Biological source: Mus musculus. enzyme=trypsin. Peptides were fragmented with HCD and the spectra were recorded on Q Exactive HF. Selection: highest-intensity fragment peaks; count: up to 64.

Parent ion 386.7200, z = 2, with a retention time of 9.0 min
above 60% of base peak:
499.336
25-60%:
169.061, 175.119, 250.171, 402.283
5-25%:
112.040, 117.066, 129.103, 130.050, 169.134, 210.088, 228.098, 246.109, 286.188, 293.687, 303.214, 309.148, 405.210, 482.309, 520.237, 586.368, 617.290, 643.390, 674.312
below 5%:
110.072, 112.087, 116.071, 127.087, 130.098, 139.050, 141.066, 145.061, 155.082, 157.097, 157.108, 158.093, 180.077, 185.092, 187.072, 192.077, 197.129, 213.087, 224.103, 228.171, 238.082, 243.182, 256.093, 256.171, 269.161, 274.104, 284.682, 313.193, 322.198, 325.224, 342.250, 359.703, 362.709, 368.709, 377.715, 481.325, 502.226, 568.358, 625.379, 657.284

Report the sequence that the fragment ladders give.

The neutral mass is 771.425 Da for the 2+ precursor at m/z 386.7200.

y series, C-terminal end first, starting from the mass of water plus a proton (19.018):
y1 175.119: +156.101 = R
y2 303.214: +128.095 = K
y3 402.283: +99.069 = V
y4 499.336: +97.053 = P
y5 586.368: +87.032 = S
y6 643.390: +57.022 = G
Last y ion to MH+: 129.04 = perhaps E

b ladder, read from the N-terminal end, beginning with a proton (1.007):
b1 130.050: +129.043 = perhaps E
b2 187.072: +57.022 = G
b3 274.104: +87.032 = S

Result: (129.043 Da)GSPVKR, incomplete where a mass is shown.

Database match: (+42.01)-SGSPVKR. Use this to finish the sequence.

- (+42.01)-S: calculated 129.043, observed 129.043
Total: 771.424 Da calculated, 771.425 Da from the precursor.

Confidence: 0.99
Fragment ions: {"y1 +R": 175.119, "y2 +K": 303.214, "y3 +V": 402.283, "y4 +P": 499.336, "y4^2+": 250.171, "y5 +S": 586.368, "y5^2+": 293.687, "y6 +G": 643.390, "y6^2+": 322.198, "b1 +(+42.01)-S": 130.050, "b2 +G": 187.072, "b3 +S": 274.104, "y1-H2O": 157.108, "y1-NH3": 158.093, "y2-NH3": 286.188, "y4-H2O": 481.325, "y4-NH3": 482.309, "y5-H2O": 568.358, "y5-H2O^2+": 284.682, "y6-H2O": 625.379, "y6-H2O^2+": 313.193, "b2-H2O": 169.061, "b3-H2O": 256.093, "a3": 246.109, "p-H2O^2+": 377.715, "int(GS-CO)": 117.066, "int(GS)": 145.061, "int(SP-CO)": 157.097, "int(PV-CO)": 169.134, "int(SP)": 185.092, "int(PV)": 197.129, "int(VK)": 228.171, "int(PVK)": 325.224, "imm. R-NH3": 112.087}